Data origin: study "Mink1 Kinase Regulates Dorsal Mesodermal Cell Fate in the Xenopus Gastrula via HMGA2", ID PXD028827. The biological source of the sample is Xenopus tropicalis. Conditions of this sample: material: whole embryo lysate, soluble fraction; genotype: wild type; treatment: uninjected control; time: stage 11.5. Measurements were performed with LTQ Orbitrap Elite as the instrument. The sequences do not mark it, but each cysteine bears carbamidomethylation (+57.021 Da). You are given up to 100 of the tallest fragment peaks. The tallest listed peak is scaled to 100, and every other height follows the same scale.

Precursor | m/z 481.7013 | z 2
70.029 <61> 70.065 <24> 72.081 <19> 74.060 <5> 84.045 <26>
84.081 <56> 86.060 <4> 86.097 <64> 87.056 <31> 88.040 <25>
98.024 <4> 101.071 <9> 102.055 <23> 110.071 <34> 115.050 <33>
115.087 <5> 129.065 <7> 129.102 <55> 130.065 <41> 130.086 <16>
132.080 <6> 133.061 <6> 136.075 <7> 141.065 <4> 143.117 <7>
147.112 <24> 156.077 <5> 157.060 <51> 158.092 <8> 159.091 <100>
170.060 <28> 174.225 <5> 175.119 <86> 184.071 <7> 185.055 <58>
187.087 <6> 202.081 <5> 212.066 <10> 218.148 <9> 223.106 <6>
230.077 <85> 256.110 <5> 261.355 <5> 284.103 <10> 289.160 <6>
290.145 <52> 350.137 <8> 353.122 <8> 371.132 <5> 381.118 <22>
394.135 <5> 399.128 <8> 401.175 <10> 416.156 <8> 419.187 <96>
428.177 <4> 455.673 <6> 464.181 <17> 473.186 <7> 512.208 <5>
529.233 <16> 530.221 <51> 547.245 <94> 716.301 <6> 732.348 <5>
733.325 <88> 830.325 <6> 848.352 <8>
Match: NN(deam)WQEN(deam)R 75%; else N(deam)NWQEN(deam)R 25%
Fragment assignments for the first candidate:
m/z 175.119: y1
m/z 290.145: y2
m/z 419.187: y3
m/z 547.245: y4
m/z 733.325: y5
m/z 848.352: y6
m/z 230.077: b2
m/z 416.156: b3
m/z 158.092: y1-NH3
m/z 401.175: y3-H2O
m/z 529.233: y4-H2O
m/z 530.221: y4-NH3
m/z 716.301: y5-NH3
m/z 212.066: b2-H2O
m/z 399.128: b3-NH3
m/z 87.056: a1
m/z 202.081: a2
m/z 473.186: precursor-NH3++
m/z 84.045: Imm-E-H2O
m/z 101.071: Imm-Q
m/z 102.055: Imm-E
m/z 159.091: Imm-W